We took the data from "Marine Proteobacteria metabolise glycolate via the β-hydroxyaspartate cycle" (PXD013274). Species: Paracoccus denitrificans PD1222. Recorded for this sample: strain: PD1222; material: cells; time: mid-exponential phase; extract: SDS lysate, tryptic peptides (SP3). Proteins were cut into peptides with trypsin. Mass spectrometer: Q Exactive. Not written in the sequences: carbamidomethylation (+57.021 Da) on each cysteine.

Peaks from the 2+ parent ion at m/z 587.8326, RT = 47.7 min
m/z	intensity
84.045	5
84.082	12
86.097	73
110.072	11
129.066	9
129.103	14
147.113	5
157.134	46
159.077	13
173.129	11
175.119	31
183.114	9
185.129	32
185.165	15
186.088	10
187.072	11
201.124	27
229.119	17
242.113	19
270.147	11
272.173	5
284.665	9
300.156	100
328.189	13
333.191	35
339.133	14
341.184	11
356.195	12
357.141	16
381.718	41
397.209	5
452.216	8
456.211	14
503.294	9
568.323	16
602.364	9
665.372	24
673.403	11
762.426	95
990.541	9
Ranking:
#1 AIDLPPPGAAPR - 99%
Elemental formula: C53H87N15O15 | Calculated mass: 1173.6506 Da | Precursor mass error: +0.0 ppm | Explained intensity: 68% | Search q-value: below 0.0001 | Protein match: Phospholipid/glycerol acyltransferase (Pden_2936, A1B676) | Location: 26-37 | Measured neutral mass: 1173.651 Da | Order taken from the database: A1-I2, P7-A10
What each peak is: y1 at 175.12, y2 at 272.17, y6 at 568.32, y6^2 at 284.67, y7 at 665.37, y7^2 at 333.19, y8 at 762.43, y8^2 at 381.72, y10 at 990.54, b2 at 185.13, b3 at 300.16, a2 at 157.13, int GA at 129.07, int ID-CO at 201.12, int ID at 229.12, imm. L/I at 86.10